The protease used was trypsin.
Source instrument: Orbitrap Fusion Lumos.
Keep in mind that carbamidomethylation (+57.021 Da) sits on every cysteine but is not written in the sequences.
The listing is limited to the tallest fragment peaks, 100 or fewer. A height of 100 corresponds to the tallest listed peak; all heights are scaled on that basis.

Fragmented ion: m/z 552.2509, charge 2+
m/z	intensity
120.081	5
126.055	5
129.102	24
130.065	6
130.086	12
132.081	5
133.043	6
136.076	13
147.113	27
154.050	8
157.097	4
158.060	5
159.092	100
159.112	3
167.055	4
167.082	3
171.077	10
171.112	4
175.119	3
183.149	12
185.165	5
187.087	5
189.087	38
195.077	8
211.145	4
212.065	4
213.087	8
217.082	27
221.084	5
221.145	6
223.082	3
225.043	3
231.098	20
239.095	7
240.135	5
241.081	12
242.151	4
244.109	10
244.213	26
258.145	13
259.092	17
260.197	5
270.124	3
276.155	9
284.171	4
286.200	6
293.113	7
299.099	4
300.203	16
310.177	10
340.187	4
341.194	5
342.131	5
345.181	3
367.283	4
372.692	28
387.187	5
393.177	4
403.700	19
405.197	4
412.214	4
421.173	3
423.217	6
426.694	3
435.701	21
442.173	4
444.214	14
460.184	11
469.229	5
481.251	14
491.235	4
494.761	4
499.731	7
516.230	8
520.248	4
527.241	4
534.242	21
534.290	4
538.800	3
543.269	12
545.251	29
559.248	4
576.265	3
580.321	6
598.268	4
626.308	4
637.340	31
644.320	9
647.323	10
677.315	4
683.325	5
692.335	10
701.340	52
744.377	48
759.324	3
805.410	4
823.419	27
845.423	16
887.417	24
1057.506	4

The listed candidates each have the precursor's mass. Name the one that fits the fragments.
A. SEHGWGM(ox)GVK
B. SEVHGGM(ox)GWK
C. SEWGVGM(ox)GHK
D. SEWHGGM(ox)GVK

C

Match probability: 0.99
Ion assignments: 129.10 y1-H2O+, 130.09 y1-NH3+, 147.11 y1+, 159.09 Imm-W, 189.09 a2+, 217.08 b2+, 284.17 y2+, 341.19 y3+, 412.21 y8-CH4SO++, 435.70 y8-NH3++, 442.17 b4-H2O+, 444.21 y8++, 460.18 b4+, 481.25 y5-CH4SO+, 499.73 y9-H2O++, 520.25 p-CH4SO++, 545.25 y5+, 559.25 b5+, 580.32 y6-CH4SO+, 598.27 b6-H2O+, 637.34 y7-CH4SO+, 644.32 y6+, 701.34 y7+, 823.42 y8-CH4SO+, 887.42 y8+